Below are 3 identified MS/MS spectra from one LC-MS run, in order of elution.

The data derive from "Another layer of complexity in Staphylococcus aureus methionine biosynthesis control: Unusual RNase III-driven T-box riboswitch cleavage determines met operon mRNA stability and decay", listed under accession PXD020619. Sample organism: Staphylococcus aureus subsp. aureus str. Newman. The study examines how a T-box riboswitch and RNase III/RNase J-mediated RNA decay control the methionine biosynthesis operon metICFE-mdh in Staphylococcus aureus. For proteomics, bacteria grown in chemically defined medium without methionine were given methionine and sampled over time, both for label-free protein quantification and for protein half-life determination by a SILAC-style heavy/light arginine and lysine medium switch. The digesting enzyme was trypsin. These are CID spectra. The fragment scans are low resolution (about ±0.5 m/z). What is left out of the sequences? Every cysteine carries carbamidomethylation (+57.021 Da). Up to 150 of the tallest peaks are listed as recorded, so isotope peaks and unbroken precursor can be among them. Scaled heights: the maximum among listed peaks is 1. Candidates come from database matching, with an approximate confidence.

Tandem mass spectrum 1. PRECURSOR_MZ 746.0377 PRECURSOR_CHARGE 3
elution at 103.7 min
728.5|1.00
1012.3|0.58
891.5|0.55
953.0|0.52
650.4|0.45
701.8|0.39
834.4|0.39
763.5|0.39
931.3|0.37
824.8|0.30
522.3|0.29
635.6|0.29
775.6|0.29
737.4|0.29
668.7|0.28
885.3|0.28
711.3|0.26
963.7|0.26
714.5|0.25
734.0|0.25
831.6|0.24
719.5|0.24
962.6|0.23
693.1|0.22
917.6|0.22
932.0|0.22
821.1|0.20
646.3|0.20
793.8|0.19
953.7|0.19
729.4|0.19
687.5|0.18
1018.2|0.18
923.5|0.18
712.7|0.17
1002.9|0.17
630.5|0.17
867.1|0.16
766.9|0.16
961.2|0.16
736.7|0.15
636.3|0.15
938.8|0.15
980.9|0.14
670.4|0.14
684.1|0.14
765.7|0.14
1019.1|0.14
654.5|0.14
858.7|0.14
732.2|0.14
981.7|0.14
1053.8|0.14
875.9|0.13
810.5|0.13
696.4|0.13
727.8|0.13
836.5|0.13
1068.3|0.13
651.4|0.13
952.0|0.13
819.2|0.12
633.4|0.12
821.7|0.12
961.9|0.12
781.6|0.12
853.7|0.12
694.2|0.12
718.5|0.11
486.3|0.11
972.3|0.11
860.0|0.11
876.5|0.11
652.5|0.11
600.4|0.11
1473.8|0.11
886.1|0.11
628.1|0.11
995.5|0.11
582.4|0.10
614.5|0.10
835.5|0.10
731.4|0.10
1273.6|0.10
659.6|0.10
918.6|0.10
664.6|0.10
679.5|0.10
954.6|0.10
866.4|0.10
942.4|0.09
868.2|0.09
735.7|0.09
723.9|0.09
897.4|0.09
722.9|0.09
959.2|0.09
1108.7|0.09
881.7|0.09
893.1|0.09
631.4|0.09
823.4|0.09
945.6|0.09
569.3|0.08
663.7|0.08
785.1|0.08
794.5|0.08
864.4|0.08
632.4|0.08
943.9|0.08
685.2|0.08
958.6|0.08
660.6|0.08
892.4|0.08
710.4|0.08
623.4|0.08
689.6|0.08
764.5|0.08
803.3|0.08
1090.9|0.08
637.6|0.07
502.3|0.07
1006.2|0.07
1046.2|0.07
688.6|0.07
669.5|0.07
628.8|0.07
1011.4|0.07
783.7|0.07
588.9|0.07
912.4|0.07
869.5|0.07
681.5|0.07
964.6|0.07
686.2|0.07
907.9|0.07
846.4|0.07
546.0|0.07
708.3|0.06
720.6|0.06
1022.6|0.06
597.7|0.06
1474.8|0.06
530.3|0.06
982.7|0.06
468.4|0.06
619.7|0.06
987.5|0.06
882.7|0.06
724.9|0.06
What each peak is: y5 = 650.4, y6 +I = 763.5, y7 +A = 834.4, y8 +E = 963.7, y14(2+) = 775.6, y15(2+) +S = 819.2, y16(2+) +N = 875.9, y18(2+) +GI = 961.2, y20(2+) +LT = 1068.3, b5 = 486.3, b6 +N = 600.4, b7 +S = 687.5, b13 = 1273.6, b14(2+) +E = 701.8, b15 +A = 1473.8, b15(2+) = 737.4, b18(2+) +IQF = 931.3, b5-H2O = 468.4, b6-H2O = 582.4, b15-H2O(2+) = 728.5, y4 or b11(2+) = 522.3, y5 M+1 = 651.4, b7 M+1 = 688.6, y6 M+1 = 764.5, y7 M+1 = 835.5, y8 M+1 = 964.6, b15 M+1 = 1474.8
Shortlist:
- TLTGINSPSGDTEEAIQFVEK (prob. 0.99)
Mods: none; Formula: C96H154N24O37; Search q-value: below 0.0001; Protein: Uncharacterized protein (NWMN_1278, A0A0H3K8J2)

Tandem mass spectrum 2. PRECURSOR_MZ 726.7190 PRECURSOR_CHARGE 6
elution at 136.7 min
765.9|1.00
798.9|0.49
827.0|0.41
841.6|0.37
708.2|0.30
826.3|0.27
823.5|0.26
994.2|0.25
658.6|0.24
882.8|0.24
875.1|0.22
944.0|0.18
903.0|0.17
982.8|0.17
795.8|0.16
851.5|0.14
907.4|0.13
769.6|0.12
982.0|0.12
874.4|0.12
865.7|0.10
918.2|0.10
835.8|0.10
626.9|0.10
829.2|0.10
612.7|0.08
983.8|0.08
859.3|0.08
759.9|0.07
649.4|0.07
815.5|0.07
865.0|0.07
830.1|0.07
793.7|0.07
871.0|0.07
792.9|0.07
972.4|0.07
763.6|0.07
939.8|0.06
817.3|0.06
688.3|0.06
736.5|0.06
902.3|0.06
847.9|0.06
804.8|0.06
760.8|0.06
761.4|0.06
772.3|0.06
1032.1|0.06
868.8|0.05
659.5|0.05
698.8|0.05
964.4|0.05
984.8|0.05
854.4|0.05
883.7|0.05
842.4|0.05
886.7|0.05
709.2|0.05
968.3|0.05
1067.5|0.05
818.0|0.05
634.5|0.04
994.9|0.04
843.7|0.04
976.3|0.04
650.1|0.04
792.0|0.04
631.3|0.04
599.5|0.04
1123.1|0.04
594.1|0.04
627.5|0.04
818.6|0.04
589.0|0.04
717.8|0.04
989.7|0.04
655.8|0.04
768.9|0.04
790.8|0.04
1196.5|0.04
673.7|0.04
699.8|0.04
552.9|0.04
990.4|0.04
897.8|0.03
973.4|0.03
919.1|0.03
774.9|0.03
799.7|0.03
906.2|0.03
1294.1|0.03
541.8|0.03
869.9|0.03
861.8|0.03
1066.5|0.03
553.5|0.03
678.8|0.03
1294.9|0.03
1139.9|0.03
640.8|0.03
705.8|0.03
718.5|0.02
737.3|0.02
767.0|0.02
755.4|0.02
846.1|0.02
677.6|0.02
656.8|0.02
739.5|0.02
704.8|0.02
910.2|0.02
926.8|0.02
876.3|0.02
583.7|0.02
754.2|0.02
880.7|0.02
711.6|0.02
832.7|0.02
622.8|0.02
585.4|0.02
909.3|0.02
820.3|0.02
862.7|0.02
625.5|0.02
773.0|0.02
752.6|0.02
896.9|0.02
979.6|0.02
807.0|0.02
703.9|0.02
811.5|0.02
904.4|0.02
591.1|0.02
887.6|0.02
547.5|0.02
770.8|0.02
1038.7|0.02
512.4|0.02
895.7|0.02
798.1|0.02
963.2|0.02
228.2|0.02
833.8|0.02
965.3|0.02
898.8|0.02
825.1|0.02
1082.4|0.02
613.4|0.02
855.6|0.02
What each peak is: y10(2+) = 658.6, y11(2+) +V = 708.2, y13(2+) +NQ = 829.2, y19(3+) = 765.9, y20(3+) +V = 798.9, y21(3+) +Q = 841.6, b2 +NI = 228.2, b11(2+) = 612.7, b14(2+) +LEA = 769.6, b15(2+) +L = 826.3, b16(2+) +L = 882.8, b17(2+) +A = 918.2, b18(2+) +Q = 982.0
Shortlist:
- NIGVSNFEPEHLEALLAQVSIKPVINQVEYHPYLTQHK (prob. 0.98)
Mods: none; Formula: C199H308N52O58; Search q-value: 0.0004; Protein: Oxidoreductase (NWMN_1678, A0A0H3KH77)

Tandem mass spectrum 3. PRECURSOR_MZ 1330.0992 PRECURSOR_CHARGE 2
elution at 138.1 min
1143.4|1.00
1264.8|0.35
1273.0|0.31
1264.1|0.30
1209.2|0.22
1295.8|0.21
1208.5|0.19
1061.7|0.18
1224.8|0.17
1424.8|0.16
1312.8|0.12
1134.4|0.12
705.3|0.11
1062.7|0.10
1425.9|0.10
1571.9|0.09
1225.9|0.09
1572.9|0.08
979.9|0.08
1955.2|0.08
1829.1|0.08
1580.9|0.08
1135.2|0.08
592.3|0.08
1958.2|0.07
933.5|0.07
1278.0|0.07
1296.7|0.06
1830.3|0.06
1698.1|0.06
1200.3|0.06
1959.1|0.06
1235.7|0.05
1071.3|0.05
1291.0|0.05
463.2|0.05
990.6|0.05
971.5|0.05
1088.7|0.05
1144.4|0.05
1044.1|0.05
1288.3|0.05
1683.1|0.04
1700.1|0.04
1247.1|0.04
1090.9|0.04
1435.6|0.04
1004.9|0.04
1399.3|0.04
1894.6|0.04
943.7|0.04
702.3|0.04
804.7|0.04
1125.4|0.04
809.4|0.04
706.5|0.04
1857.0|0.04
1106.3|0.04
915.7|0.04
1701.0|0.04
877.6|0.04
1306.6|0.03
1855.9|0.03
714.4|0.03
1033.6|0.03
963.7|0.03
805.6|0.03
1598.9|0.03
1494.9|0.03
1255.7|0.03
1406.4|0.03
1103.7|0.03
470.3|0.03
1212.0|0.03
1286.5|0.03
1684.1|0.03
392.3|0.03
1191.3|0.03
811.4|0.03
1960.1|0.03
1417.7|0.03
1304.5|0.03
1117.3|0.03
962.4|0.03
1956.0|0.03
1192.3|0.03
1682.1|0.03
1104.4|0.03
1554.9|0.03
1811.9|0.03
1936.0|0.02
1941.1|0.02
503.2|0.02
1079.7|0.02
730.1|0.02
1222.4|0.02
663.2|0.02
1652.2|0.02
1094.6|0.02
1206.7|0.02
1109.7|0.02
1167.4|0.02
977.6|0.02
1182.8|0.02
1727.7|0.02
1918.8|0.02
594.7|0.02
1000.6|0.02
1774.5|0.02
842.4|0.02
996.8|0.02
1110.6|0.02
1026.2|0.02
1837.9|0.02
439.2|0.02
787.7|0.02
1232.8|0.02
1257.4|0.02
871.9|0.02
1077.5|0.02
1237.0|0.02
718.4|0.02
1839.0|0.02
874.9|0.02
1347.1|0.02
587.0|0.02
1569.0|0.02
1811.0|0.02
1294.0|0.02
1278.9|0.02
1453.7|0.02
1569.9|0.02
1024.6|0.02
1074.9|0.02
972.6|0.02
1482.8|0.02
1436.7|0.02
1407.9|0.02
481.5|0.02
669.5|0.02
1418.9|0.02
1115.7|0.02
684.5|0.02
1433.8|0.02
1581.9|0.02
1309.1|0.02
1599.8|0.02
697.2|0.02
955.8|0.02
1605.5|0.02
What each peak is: y4 = 392.3, y5 +A = 463.2, y6 +E = 592.3, y7 +L = 705.3, y8 +V = 804.7, y9 +E = 933.5, y10 +K = 1061.7, y11 +Y = 1224.8, y12 +A = 1295.8, y13 +E = 1424.8, y14 +F = 1571.9, y15 +Q = 1700.1, y16 +E = 1829.1, y17 +E = 1958.2, y17(2+) = 979.9, y20(2+) +PTE = 1143.4, y21(2+) +M = 1208.5, y22(2+) +Q = 1273.0, b6 = 702.3, b9 +EEQ = 1088.7, b10 +F = 1235.7, b12 +EA = 1435.6, b13 +Y = 1598.9, b15 +KE = 1855.9, y11-H2O = 1206.7, y14-NH3 = 1554.9, y17-NH3 = 1941.1, b12-H2O = 1417.7, b15-H2O = 1837.9, y20-H2O(2+) or b19(2+) = 1134.4, y10 M+1 = 1062.7, y11 M+1 = 1225.9, y12 M+1 = 1296.7, y13 M+1 = 1425.9, b12 M+1 = 1436.7, y14 M+1 = 1572.9, b13 M+1 = 1599.8, y15 M+1 = 1701.0, y16 M+1 = 1830.3, b15 M+1 = 1857.0, y17 M+1 = 1959.1
Shortlist:
- DQMPTEEEQFEAYKEVLEAMGGK (prob. 0.99)
Mods: none; Formula: C114H175N27O42S2; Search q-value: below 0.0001; Protein: Phosphoenolpyruvate-protein phosphotransferase (ptsI, P51183)